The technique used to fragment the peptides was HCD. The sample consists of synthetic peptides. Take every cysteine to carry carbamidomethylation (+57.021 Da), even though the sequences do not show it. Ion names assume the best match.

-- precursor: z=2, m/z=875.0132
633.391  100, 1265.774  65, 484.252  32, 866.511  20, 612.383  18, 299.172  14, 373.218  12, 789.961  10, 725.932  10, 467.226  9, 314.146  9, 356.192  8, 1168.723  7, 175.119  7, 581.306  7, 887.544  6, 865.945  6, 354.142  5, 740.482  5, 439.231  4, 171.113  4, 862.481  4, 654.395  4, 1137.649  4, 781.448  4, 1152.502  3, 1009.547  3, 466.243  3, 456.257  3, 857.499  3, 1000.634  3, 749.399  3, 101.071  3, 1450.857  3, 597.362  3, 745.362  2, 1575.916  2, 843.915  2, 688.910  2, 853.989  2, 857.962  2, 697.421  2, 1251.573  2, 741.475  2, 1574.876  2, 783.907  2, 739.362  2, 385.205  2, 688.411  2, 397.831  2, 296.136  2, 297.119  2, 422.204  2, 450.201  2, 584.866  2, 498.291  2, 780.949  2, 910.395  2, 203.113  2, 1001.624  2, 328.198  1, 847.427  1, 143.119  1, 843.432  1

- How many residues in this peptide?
  Residues: 16.

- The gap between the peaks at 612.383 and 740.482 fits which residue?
  Spacing 128.099 -> lysine (K), residue mass 128.095.

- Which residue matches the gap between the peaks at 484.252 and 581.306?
  Peak-to-peak difference 97.054; matches proline (P), residue mass 97.053.

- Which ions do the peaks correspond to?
  175.119 y1 +R, 612.383 y5, 740.482 y6 +K, 887.544 y7 +F, 1000.634 y8 +L, 1168.723 y10 +PA, 584.866 y10(2+), 1265.774 y11 +P, 633.391 y11(2+), 697.421 y12(2+) +Q, 1450.857 y13 +G, 725.932 y13(2+), 789.961 y14(2+) +Q, 171.113 b2 +GL, 299.172 b3 +Q, 356.192 b4 +G, 484.252 b5 +Q, 581.306 b6 +P, 749.399 b8 +PA, 862.481 b9 +L, 1009.547 b10 +F, 1137.649 b11 +K, 688.910 y12-NH3(2+), 781.448 y14-NH3(2+), 466.243 b5-H2O, 467.226 b5-NH3, 143.119 a2, 328.198 a4, 456.257 a5, 314.146 int(QGQ), 654.395 int(PPALFK), 101.071 immonium Q

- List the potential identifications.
  GLQGQPPALFKPQLVR
Estimated confidence: 99%

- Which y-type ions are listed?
  y1, y5, y6, y7, y8, y10, y11, y12, y13 and y14.

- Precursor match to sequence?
  We calculate m/z 875.0121, so the error is +1.2 ppm.

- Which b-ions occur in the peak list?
  b2, b3, b4, b5, b6, b8, b9, b10 and b11.